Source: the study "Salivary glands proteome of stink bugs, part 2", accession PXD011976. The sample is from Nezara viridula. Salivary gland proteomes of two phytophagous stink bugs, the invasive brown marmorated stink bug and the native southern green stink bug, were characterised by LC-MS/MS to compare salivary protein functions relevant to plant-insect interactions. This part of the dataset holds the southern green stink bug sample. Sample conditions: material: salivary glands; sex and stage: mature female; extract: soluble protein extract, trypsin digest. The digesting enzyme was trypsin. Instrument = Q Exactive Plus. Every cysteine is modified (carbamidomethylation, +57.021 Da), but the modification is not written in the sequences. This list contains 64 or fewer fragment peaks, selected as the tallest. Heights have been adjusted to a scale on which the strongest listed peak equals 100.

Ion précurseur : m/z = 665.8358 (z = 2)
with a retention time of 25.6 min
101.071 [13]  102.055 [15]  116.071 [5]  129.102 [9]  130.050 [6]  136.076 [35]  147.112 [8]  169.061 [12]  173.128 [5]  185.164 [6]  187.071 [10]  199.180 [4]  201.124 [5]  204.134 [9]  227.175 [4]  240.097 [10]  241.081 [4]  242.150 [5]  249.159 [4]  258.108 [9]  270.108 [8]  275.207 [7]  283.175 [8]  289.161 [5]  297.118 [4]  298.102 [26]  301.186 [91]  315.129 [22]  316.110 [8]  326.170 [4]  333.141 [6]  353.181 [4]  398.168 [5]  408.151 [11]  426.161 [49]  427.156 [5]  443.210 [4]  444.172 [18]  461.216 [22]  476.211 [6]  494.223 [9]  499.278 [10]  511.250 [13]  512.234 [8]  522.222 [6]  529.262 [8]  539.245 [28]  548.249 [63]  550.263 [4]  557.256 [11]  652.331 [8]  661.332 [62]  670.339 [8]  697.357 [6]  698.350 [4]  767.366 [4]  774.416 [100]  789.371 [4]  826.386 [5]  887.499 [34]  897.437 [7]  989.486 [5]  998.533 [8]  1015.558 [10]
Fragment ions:
ion	m/z
y1 +K	147.11
y2 +G	204.13
y3 +P	301.19
y4 +C	461.22
y5 +S	548.25
y6 +I	661.33
y7 +L	774.42
y8 +I	887.50
y9 +Q	1015.56
b2 +EG	187.07
b3 +E	316.11
b4 +Q	444.17
b5 +I	557.26
b6 +L	670.34
y1-H2O	129.10
y3-H2O	283.18
y9-NH3	998.53
y9-H2O(2+)	499.28
b2-H2O	169.06
b3-H2O	298.10
b4-H2O	426.16
b5-H2O	539.25
b6-H2O	652.33
a1	102.06
a5	529.26
IS-CO internal	173.13
IL-CO internal	199.18
IS internal	201.12
IL internal	227.18
EQ-H2O internal	240.10
QI internal	242.15
EQ internal	258.11
GEQ-H2O internal	297.12
GEQ internal	315.13
imm. Q	101.07
Peptide call: EGEQILISCPGK
Certainty: firm, 99%
Mods: only the fixed ones
Molecular formula: C56H95N15O20S
Calculated monoisotopic mass: 1329.6599 Da
Precursor mass error: -2.1 ppm
Protein's organism: Nezara viridula
Residues the ladder does not order: E1-G2